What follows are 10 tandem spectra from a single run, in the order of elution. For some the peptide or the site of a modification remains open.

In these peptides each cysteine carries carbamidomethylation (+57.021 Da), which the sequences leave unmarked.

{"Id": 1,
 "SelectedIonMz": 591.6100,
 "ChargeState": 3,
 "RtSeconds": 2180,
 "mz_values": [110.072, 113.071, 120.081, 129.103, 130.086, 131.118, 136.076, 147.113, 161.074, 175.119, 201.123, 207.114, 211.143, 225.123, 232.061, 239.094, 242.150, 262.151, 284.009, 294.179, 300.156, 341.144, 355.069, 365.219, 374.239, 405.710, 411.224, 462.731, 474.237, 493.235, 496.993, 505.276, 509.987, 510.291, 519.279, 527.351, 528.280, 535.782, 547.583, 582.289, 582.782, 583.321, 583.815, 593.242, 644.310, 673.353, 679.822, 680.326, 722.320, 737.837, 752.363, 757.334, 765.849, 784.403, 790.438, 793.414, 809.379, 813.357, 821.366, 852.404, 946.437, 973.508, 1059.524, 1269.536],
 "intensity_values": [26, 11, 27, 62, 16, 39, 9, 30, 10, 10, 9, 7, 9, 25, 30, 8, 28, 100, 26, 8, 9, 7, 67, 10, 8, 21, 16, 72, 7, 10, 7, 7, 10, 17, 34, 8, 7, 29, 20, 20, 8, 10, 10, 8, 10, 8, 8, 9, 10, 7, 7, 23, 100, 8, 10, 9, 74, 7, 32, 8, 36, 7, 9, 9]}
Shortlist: {"LQGDANNLHGFEVDSR picked at isotope +1": 0.60, "LQ[+0.9840]GDANNLHGFEVDSR": 0.20, "LQGDAN[+0.9840]NLHGFEVDSR": 0.05}
From protein: DNA-directed RNA polymerases I, II, and III subunit RPABC3 (POLR2H, P52434) | Protein positions: 125-140 | Protein's organism: Homo sapiens
Fragment assignments for the first candidate:
* 110.072 = immonium H
* 120.081 = immonium F
* 175.119 = y1+
* 225.123 = b2-NH3+
* 242.150 = b2+
* 262.151 = y2+
* 644.310 = y11++
* 679.822 = y12++
* 680.326 = y12++ 13C
* 752.363 = y6+
* 757.334 = y14-NH3++
* 765.849 = y14++
* 809.379 = y7+
* 821.366 = y15-NH3++
* 946.437 = y8+
* 1059.524 = y9+

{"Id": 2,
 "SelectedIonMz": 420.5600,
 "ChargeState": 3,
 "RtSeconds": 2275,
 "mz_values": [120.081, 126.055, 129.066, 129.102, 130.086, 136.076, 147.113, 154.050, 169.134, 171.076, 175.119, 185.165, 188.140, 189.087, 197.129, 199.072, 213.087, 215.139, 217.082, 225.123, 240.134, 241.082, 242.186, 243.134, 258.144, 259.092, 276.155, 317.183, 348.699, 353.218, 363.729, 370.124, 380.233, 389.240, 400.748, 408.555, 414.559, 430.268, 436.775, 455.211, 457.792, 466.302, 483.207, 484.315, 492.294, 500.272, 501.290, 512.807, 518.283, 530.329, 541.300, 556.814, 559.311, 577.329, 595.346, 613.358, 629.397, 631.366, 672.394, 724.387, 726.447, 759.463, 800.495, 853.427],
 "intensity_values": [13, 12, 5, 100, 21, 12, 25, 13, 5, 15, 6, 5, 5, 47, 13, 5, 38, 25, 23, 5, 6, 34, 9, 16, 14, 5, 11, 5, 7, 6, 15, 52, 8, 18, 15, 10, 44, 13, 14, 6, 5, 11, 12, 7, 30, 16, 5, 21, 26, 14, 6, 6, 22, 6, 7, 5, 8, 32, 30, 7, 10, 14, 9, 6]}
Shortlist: {"[+42.0106]-SEEIKIELEK": 0.90}
From protein: HAUS augmin-like complex subunit 1 (HAUS1, Q96CS2) | Protein positions: 133-142 | Protein's organism: Homo sapiens
Fragment assignments:
* 129.102 = y1-H2O+
* 130.086 = y1-NH3+
* 147.113 = y1+
* 241.082 = b2-H2O+
* 258.144 = y2-H2O+
* 259.092 = b2+
* 276.155 = y2+
* 370.124 = b3-H2O+
* 380.233 = y6++
* 389.240 = y3+
* 414.559 = precursor-H2O+++
* 436.775 = y7++
* 483.207 = b4-H2O+
* 484.315 = internal-EIKI
* 492.294 = y8-H2O++
* 500.272 = y4-H2O+
* 501.290 = y8++
* 518.283 = y4+
* 556.814 = y9-H2O++
* 613.358 = y5-H2O+
* 631.366 = y5+
* 724.387 = b6-H2O+
* 759.463 = y6+
* 853.427 = b7-H2O+

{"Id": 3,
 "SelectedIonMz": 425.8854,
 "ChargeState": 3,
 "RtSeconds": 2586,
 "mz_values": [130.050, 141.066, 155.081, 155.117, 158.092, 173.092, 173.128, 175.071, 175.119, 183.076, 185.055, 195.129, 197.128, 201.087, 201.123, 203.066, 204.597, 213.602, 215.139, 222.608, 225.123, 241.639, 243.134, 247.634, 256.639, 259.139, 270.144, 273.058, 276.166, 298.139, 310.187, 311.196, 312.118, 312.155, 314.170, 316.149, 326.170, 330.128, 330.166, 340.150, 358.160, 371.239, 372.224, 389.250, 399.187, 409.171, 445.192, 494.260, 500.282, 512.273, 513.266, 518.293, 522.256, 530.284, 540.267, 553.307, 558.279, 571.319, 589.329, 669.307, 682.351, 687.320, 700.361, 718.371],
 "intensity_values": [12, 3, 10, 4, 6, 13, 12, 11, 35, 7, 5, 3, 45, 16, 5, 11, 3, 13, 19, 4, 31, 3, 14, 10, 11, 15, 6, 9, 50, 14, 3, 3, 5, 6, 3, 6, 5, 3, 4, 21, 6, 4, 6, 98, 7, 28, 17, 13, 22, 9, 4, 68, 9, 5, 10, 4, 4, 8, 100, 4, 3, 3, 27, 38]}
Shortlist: {"ELDSIEAELTR": 0.99}
From protein: HAUS augmin-like complex subunit 1 (HAUS1, Q96CS2) | Protein positions: 261-271 | Protein's organism: Homo sapiens
Fragment assignments:
* 158.092 = y1-NH3+
* 173.092 = internal-EA-CO
* 173.128 = internal-SI-CO
* 175.071 = internal-DS-CO
* 175.119 = y1+
* 183.076 = internal-EA-H2O
* 185.055 = internal-DS-H2O
* 195.129 = y3++
* 201.087 = internal-EA
* 201.123 = internal-SI
* 203.066 = internal-DS
* 215.139 = a2+
* 225.123 = b2-H2O+
* 243.134 = b2+
* 259.139 = y2-NH3+
* 276.166 = y2+
* 298.139 = internal-LDS-H2O
* 312.118 = internal-EAE-H2O
* 314.170 = internal-IEA
* 316.149 = internal-LDS
* 330.128 = internal-EAE
* 330.166 = a3+
* 340.150 = b3-H2O+
* 358.160 = b3+
* 371.239 = y3-H2O+
* 372.224 = y3-NH3+
* 389.250 = y3+
* 445.192 = b4+
* 500.282 = y4-H2O+
* 518.293 = y4+
* 530.284 = a5+
* 540.267 = b5-H2O+
* 558.279 = b5+
* 571.319 = y5-H2O+
* 589.329 = y5+
* 669.307 = b6-H2O+
* 687.320 = b6+
* 700.361 = y6-H2O+
* 718.371 = y6+

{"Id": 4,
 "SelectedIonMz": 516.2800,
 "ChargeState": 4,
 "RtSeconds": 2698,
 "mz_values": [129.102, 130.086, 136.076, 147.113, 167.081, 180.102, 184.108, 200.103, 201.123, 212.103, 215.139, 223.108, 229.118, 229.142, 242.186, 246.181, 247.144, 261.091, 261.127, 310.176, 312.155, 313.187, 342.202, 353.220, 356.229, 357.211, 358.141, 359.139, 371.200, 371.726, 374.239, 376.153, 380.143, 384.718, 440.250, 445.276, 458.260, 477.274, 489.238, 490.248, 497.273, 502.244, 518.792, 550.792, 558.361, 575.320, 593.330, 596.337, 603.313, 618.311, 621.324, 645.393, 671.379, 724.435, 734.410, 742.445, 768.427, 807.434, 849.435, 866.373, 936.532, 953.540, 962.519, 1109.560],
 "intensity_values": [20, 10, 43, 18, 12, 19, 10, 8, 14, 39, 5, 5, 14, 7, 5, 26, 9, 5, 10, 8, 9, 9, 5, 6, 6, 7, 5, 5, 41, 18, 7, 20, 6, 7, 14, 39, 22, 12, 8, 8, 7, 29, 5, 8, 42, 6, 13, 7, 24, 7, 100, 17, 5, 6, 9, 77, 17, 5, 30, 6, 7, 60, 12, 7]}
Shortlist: {"KLESYLDLM[+15.9949]PNPSLAQVK": 0.99}
From protein: HAUS augmin-like complex subunit 1 (HAUS1, Q96CS2) | Protein positions: 237-254 | Protein's organism: Homo sapiens
Fragment assignments:
* 129.102 = y1-H2O+
* 130.086 = y1-NH3+
* 136.076 = immonium Y
* 147.113 = y1+
* 184.108 = internal-PN-CO
* 200.103 = internal-AQ
* 201.123 = internal-SL
* 212.103 = internal-PN
* 229.118 = internal-LD
* 242.186 = b2+
* 246.181 = y2+
* 261.127 = internal-LM[+15.9949]
* 313.187 = internal-LAQ
* 342.202 = internal-LDL
* 353.220 = b3-H2O+
* 356.229 = y3-H2O+
* 357.211 = y3-NH3+
* 359.139 = internal-M[+15.9949]PN
* 371.726 = y7++
* 374.239 = y3+
* 376.153 = internal-DLM[+15.9949]
* 380.143 = internal-ESY
* 440.250 = b4-H2O+
* 445.276 = y4+
* 458.260 = b4+
* 477.274 = y9++
* 489.238 = internal-LDLM[+15.9949]
* 497.273 = internal-PSLAQ
* 518.792 = y10-CH4SO++
* 550.792 = y10++
* 558.361 = y5+
* 593.330 = a5+
* 596.337 = internal-PSLAQV
* 603.313 = b5-H2O+
* 621.324 = b5+
* 645.393 = y6+
* 724.435 = y7-H2O+
* 734.410 = b6+
* 742.445 = y7+
* 849.435 = b7+
* 953.540 = y9+
* 962.519 = b8+
* 1109.560 = b9+

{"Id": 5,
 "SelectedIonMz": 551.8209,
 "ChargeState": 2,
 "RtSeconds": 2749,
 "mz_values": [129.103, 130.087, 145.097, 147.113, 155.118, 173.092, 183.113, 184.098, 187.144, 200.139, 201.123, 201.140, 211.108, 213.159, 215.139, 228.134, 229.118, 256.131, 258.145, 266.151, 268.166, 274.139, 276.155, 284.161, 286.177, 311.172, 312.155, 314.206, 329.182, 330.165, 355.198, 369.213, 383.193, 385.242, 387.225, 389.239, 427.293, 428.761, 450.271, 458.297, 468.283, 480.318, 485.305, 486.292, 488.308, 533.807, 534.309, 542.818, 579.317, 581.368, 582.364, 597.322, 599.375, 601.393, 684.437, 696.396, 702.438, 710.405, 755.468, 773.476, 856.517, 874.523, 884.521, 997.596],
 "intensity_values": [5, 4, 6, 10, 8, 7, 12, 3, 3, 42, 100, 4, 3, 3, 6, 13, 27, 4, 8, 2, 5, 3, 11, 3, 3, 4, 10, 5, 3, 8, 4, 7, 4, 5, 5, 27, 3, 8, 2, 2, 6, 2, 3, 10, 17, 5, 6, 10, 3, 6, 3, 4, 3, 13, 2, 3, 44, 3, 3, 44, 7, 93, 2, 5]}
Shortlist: {"N[+0.9840]LTATLVLEK": 0.99}
From protein: HAUS augmin-like complex subunit 1 (HAUS1, Q96CS2) | Protein positions: 146-155 | Protein's organism: Homo sapiens
Fragment assignments:
* 129.103 = y1-H2O+
* 130.087 = y1-NH3+
* 145.097 = internal-TA-CO
* 147.113 = y1+
* 173.092 = internal-TA
* 187.144 = internal-LT-CO
* 201.123 = a2+
* 211.108 = b2-H2O+
* 213.159 = internal-LV
* 215.139 = internal-LT
* 229.118 = b2+
* 256.131 = internal-TAT-H2O
* 258.145 = y2-H2O+
* 268.166 = internal-LTA-H2O
* 274.139 = internal-TAT
* 276.155 = y2+
* 286.177 = internal-LTA
* 312.155 = b3-H2O+
* 314.206 = internal-TLV
* 330.165 = b3+
* 383.193 = b4-H2O+
* 385.242 = internal-ATLV
* 387.225 = internal-LTAT
* 389.239 = y3+
* 427.293 = internal-TLVL
* 428.761 = y8-H2O++
* 485.305 = y9-H2O++
* 488.308 = y4+
* 542.818 = precursor-H2O++
* 597.322 = b6-H2O+
* 601.393 = y5+
* 696.396 = b7-H2O+
* 702.438 = y6+
* 755.468 = y7-H2O+
* 773.476 = y7+
* 856.517 = y8-H2O+
* 874.523 = y8+

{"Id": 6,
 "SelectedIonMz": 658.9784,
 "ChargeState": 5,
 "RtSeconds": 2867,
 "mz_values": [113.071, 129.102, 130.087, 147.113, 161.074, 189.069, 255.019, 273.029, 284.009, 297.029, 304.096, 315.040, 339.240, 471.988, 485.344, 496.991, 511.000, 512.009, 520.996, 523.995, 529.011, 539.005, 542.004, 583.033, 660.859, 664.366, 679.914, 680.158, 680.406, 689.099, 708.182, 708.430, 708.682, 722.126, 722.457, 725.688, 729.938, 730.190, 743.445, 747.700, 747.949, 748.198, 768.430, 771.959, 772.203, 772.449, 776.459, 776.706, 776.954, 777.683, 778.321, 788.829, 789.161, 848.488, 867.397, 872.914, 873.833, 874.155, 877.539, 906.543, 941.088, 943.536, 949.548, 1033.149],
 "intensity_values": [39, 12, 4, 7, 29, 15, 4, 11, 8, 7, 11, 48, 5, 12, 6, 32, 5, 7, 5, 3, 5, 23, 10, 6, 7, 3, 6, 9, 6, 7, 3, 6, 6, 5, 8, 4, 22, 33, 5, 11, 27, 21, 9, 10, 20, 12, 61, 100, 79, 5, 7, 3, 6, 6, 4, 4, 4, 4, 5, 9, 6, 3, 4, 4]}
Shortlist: {"GMDASLSHQSLVALSEKLARLKQQTIPLKK": 0.90}
From protein: HAUS augmin-like complex subunit 1 (HAUS1, Q96CS2) | Protein positions: 207-236 | Protein's organism: Homo sapiens
Fragment assignments:
* 129.102 = y1-H2O+
* 130.087 = y1-NH3+
* 147.113 = y1+
* 161.074 = a2+
* 189.069 = b2+
* 304.096 = b3+
* 485.344 = y4+
* 689.099 = y18+++
* 722.126 = y19+++
* 722.457 = y19+++ 13C
* 788.829 = y21+++
* 789.161 = y21+++ 13C
* 941.088 = y16++
* 1033.149 = y18++

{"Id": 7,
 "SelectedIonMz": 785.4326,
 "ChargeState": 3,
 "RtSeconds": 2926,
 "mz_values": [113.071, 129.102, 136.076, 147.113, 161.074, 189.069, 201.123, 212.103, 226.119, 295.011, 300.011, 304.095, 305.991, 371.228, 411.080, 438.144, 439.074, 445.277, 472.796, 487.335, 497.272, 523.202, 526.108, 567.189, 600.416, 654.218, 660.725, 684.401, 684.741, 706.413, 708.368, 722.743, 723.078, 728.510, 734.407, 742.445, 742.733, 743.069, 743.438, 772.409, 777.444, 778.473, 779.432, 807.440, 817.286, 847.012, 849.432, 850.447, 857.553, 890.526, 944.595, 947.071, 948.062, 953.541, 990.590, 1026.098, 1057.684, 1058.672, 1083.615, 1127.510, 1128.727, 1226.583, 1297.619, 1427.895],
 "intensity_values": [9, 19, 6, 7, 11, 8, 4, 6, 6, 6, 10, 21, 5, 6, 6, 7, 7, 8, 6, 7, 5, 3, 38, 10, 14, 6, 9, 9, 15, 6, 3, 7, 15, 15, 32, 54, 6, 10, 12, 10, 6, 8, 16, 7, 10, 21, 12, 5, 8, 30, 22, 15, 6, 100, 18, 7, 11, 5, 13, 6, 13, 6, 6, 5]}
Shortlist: {"GMDASLSHQSLVALSEKLARLK": 0.99}
From protein: HAUS augmin-like complex subunit 1 (HAUS1, Q96CS2) | Protein positions: 207-228 | Protein's organism: Homo sapiens
Fragment assignments:
* 129.102 = y1-H2O+
* 147.113 = y1+
* 161.074 = a2+
* 189.069 = b2+
* 304.095 = b3+
* 371.228 = internal-EKL
* 472.796 = y8++
* 487.335 = y4+
* 600.416 = y5+
* 684.401 = y19+++
* 684.741 = y19+++ 13C
* 722.743 = y20+++
* 723.078 = y20+++ 13C
* 728.510 = y6+
* 778.473 = y14++
* 779.432 = precursor-H2O+++
* 847.012 = y15++
* 857.553 = y7+
* 890.526 = y16++
* 944.595 = y8+
* 947.071 = y17++
* 990.590 = y18++
* 1026.098 = y19++
* 1057.684 = y9+
* 1083.615 = y20++
* 1127.510 = b11+
* 1128.727 = y10+
* 1226.583 = b12+
* 1297.619 = b13+
* 1427.895 = y13+

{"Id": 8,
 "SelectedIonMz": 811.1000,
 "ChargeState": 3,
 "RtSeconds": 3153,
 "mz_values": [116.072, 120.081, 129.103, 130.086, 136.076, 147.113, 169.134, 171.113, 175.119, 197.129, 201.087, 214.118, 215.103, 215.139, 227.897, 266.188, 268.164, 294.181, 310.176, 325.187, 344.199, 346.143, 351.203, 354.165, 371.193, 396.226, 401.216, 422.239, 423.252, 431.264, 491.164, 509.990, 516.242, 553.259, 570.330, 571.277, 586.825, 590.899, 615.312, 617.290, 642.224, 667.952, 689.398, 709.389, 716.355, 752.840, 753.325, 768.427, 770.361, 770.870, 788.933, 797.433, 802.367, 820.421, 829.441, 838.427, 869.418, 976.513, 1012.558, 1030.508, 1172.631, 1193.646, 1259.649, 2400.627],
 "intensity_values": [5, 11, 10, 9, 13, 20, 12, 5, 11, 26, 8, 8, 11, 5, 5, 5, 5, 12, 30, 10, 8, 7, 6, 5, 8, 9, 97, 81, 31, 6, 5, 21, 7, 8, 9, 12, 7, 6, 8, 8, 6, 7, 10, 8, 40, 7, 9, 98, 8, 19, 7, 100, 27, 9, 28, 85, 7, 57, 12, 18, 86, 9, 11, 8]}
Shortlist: {"QLEAEPGLPPVQPVFITVDPER": 0.99}
From protein: Protein SCO2 homolog, mitochondrial (SCO2, O43819) | Protein positions: 150-171 | Protein's organism: Homo sapiens
Fragment assignments:
* 120.081 = immonium F
* 169.134 = internal-PV-CO
* 171.113 = internal-GL
* 175.119 = y1+
* 197.129 = internal-PV
* 201.087 = internal-EA
* 215.103 = internal-VD
* 215.139 = internal-IT
* 268.164 = internal-PGL
* 294.181 = internal-PPV
* 325.187 = internal-PVQ
* 344.199 = internal-PVF
* 354.165 = b3-NH3+
* 371.193 = b3+
* 401.216 = y3+
* 422.239 = internal-PPVQ
* 516.242 = y4+
* 553.259 = b5-H2O+
* 571.277 = b5+
* 586.825 = y10++
* 615.312 = y5+
* 716.355 = y6+
* 788.933 = y14-NH3++
* 797.433 = y14++
* 820.421 = b8-H2O+
* 829.441 = y7+
* 838.427 = b8+
* 976.513 = y8+
* 1172.631 = y10+

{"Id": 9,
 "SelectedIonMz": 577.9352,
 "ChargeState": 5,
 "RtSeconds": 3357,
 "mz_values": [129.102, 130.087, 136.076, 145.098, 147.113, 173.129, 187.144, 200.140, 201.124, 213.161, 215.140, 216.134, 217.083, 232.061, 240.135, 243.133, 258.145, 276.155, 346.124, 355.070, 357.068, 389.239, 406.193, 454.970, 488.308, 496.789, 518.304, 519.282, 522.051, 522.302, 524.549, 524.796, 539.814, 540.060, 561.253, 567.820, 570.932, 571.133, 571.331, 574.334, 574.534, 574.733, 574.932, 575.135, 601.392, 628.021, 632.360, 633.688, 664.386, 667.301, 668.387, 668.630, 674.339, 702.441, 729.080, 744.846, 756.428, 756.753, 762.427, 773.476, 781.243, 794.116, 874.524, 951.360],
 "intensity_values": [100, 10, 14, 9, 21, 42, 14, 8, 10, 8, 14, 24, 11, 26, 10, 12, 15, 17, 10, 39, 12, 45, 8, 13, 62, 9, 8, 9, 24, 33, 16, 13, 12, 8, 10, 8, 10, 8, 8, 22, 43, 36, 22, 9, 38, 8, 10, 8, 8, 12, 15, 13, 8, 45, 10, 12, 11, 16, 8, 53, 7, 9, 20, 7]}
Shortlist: {"SKSEEIKIELEKLEKNLTATLVLEK": 0.99}
From protein: HAUS augmin-like complex subunit 1 (HAUS1, Q96CS2) | Protein positions: 131-155 | Protein's organism: Homo sapiens
Fragment assignments:
* 129.102 = y1-H2O+
* 130.087 = y1-NH3+
* 147.113 = y1+
* 216.134 = b2+
* 258.145 = y2-H2O+
* 276.155 = y2+
* 346.124 = internal-SEE
* 389.239 = y3+
* 488.308 = y4+
* 561.253 = b5+
* 574.334 = precursor-H2O^5
* 574.534 = precursor-NH3^5
* 574.733 = precursor-NH3^5 13C
* 574.932 = precursor-NH3^5 13C2
* 575.135 = precursor-NH3^5 13C3
* 601.392 = y5+
* 633.688 = b16+++
* 674.339 = b6+
* 702.441 = y6+
* 762.427 = b20+++
* 773.476 = y7+
* 874.524 = y8+

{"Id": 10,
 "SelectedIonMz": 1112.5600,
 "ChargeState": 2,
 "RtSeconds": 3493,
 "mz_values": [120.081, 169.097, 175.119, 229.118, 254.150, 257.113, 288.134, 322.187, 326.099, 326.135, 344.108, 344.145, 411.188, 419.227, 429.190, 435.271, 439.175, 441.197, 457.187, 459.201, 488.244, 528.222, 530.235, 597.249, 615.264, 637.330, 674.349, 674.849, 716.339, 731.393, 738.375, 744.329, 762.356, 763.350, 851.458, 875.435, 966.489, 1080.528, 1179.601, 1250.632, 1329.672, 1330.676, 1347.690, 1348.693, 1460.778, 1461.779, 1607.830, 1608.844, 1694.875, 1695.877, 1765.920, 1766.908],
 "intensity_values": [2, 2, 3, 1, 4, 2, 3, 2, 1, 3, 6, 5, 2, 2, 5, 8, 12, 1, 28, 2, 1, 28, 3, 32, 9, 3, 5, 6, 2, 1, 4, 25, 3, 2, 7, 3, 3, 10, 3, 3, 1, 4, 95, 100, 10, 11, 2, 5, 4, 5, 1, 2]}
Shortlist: {"[+42.0106]-DTSLASFIPAVNDLTSDLFR": 0.99}
From protein: HAUS augmin-like complex subunit 1 (HAUS1, Q96CS2) | Protein positions: 109-128 | Protein's organism: Homo sapiens
Fragment assignments:
* 120.081 = immonium F
* 175.119 = y1+
* 322.187 = y2+
* 419.227 = internal-LASF
* 435.271 = y3+
* 441.197 = b4-H2O+
* 637.330 = y5+
* 674.349 = y12++
* 674.849 = y12++ 13C
* 738.375 = y6+
* 851.458 = y7+
* 966.489 = y8+
* 1080.528 = y9+
* 1179.601 = y10+
* 1250.632 = y11+
* 1329.672 = y12-H2O+
* 1347.690 = y12+
* 1348.693 = y12+ 13C
* 1460.778 = y13+
* 1461.779 = y13+ 13C
* 1607.830 = y14+
* 1694.875 = y15+
* 1695.877 = y15+ 13C
* 1765.920 = y16+

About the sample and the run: The sample originates from Homo sapiens. Proteins were cut into peptides with trypsin. Which fragmentation method? HCD.